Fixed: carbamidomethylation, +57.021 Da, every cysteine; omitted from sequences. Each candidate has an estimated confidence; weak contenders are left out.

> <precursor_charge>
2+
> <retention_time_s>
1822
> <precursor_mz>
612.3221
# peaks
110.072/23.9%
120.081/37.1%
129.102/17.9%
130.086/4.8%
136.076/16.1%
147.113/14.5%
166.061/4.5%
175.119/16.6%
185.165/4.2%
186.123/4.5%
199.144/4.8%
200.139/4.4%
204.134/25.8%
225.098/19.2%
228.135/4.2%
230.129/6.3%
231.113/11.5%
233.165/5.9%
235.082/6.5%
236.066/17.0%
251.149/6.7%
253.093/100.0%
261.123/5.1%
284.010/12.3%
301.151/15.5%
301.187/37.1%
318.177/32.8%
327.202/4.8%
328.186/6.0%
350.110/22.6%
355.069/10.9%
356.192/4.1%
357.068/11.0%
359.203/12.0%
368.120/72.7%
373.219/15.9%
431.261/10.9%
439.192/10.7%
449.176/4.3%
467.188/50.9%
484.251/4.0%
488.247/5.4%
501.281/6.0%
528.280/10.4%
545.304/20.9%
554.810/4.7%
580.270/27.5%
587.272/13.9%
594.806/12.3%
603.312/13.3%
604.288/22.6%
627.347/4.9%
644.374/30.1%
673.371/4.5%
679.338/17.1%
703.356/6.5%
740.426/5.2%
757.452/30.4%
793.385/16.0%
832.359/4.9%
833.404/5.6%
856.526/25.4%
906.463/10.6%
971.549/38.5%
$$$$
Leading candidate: DHDVIVNINGK
Certainty: 99%
PTMs: none
Monoisotopic mass: 1222.6306 Da
Mass error: -0.8 ppm
Intensity explained: 69%
Bond coverage: 10 of 10
Source protein: Serine protease HTRA4 (HTRA4, P83105)
Residues the ladder does not order: none
What each peak is: imm. H 110.072 | y1-H2O 129.102 | y1-NH3 130.086 | y1 147.113 | y2-H2O 186.123 | internal-NI-CO 200.139 | y2 204.134 | a2 225.098 | internal-NI 228.135 | b2-H2O 235.082 | b2 253.093 | y3-NH3 301.151 | y3 318.177 | internal-IVN 327.202 | internal-DVI 328.186 | b3-H2O 350.110 | b3 368.120 | y4 431.261 | a4 439.192 | b4-H2O 449.176 | b4 467.188 | y5-NH3 528.280 | y5 545.304 | y10++ 554.810 | b5 580.270 | p-H2O++ 603.312 | y6-NH3 627.347 | y6 644.374 | b6 679.338 | y7-NH3 740.426 | y7 757.452 | b7 793.385 | y8 856.526 | b8 906.463 | y9 971.549

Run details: The analysed material came from Homo sapiens. Digestion enzyme: trypsin. Method used for fragmentation: HCD.